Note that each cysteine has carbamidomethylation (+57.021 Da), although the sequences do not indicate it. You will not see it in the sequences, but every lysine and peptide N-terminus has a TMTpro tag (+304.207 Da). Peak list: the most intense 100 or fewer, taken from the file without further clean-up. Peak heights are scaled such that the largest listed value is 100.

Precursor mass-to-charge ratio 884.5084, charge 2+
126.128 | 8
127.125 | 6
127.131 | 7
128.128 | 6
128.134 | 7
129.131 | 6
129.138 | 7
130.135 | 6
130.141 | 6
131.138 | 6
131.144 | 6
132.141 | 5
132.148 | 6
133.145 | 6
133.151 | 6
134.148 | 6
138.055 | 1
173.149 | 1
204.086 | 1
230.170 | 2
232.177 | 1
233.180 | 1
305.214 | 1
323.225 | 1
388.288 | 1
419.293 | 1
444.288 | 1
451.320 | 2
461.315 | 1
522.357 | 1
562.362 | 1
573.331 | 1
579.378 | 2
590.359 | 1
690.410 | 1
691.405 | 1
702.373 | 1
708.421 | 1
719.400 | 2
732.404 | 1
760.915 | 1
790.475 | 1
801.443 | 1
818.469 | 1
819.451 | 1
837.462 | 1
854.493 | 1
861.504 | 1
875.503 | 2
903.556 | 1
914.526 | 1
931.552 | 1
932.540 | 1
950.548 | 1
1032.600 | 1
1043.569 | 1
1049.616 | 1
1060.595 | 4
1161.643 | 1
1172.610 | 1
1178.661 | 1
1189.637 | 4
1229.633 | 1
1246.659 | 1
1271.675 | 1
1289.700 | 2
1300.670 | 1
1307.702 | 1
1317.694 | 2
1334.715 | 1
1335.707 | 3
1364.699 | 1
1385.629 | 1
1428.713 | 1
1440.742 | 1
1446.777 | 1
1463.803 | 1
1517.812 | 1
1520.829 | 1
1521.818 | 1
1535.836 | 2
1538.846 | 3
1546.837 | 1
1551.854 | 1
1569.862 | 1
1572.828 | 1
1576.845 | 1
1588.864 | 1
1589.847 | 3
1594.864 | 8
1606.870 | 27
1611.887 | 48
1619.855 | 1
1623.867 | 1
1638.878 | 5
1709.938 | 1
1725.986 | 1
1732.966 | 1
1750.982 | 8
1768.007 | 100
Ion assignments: 451.32: y1 | 522.36: y2 | 579.38: y3 | 708.42: y4 | 837.46: y5 | 950.55: y6 | 1049.62: y7 | 1178.66: y8 | 1307.70: y9 | 461.32: b1 | 590.36: b2 | 719.40: b3 | 818.47: b4 | 931.55: b5 | 1060.60: b6 | 1189.64: b7 | 1246.66: b8 | 1317.69: b9 | 690.41: y4-18 | 819.45: y5-18 | 932.54: y6-18 | 1289.70: y9-18 | 573.33: b2-17 | 702.37: b3-17 | 801.44: b4-17 | 914.53: b5-17 | 1043.57: b6-17 | 1172.61: b7-17 | 1229.63: b8-17 | 1300.67: b9-17 | 562.36: a2 | 691.41: a3 | 790.48: a4 | 903.56: a5 | 1032.60: a6 | 1161.64: a7 | 875.50: p-18^2+ | 1768.01: p | 305.21: tag ion | 126.13: reporter | 127.13: reporter | 127.13: reporter | 128.13: reporter | 128.13: reporter | 129.13: reporter | 129.14: reporter | 130.14: reporter | 130.14: reporter | 131.14: reporter | 131.14: reporter | 132.14: reporter | 132.15: reporter | 133.15: reporter | 133.15: reporter | 134.15: reporter
First choice: REEVLEEGAK
ID confidence: 90%
Other possibilities: none close
PTMs: only the fixed ones; Error: -0.1 ppm; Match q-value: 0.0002; Measured neutral mass: 1767.002 Da

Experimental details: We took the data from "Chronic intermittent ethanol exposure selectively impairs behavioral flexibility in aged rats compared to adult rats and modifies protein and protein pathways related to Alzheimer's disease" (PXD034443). Organism of origin: Rattus norvegicus. The sample: material: hippocampus; time: young adult (8 weeks old at start); tmt mix: ethanol gavage and water gavage rats; fraction: 13. Protease used: trypsin. MS/MS acquired on Q Exactive HF.